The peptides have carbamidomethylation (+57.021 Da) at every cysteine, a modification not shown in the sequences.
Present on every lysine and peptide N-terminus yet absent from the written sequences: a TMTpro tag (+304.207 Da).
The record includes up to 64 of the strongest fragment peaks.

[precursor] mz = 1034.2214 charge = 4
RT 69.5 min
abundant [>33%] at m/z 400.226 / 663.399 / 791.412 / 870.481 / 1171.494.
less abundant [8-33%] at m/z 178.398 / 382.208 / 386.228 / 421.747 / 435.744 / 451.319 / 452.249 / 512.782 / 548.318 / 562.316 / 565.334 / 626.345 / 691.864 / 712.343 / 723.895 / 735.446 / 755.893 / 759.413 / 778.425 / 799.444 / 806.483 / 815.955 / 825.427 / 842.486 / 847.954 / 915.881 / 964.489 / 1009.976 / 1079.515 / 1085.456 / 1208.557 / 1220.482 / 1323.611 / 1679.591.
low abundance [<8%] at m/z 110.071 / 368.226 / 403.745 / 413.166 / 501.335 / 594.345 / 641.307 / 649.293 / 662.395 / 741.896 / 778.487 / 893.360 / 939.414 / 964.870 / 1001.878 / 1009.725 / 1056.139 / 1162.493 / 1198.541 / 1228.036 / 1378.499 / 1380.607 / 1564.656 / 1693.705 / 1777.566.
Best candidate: M[Oxidation]LPHAPGVQMQAIPEDAVHEDS[Phospho]GDEDGEDPDK
Match confidence: confident
Modified residues: oxidation on M1 and phosphorylation on S22
Chemical formula: C158[13C]14H268N41[15N]4O66PS2
Theoretical neutral mass: 4132.8528 Da
Backbone bonds with an ion: 19 of 31
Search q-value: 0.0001
Protein match: Histone deacetylase 2 (HDAC2, Q92769)
Position in protein: 373-404
Measured neutral mass: 4132.856 Da
Stretches of unproven order: P3-H4, P6-G7, P14-V18, H19-S22, G23-D24, G27-E28, P30-D31
Fragment matches:
110.071	immonium H
382.208	internal-PGVQ
400.226	b4^2
413.166	internal-PEDA
435.744	b5^2
451.319	y1
452.249	b1
501.335	b2-CH4SO
512.782	b7^2
562.316	b8^2
565.334	b2
626.345	b9^2
641.307	internal-PGVQMQ
649.293	internal-PEDAVH
663.399	y3
691.864	b10^2
735.446	b4-CH4SO
755.893	b11^2
778.425	y4
791.412	b12^2
799.444	b4
806.483	b5-CH4SO
842.486	a5
847.954	b13^2
870.481	b5
915.881	y14-H3PO4^2
964.489	y6
964.870	y14^2
1009.725	prec-H3PO4^4
1009.976	prec-H3PO4^4 M+1
1079.515	y7
1171.494	y19-H3PO4^2
1208.557	y8
1220.482	y19^2
1228.036	y20-H3PO4^2
1380.607	y10
1564.656	y12-H3PO4
1693.705	y13-H3PO4

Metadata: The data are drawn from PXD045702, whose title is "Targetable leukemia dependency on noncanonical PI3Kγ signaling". The sample is from Homo sapiens. Recorded for this sample: extract: phosphopeptide enrichment (Fe-NTA). Enzyme: trypsin. Data were collected with HCD fragmentation on Orbitrap Fusion Lumos.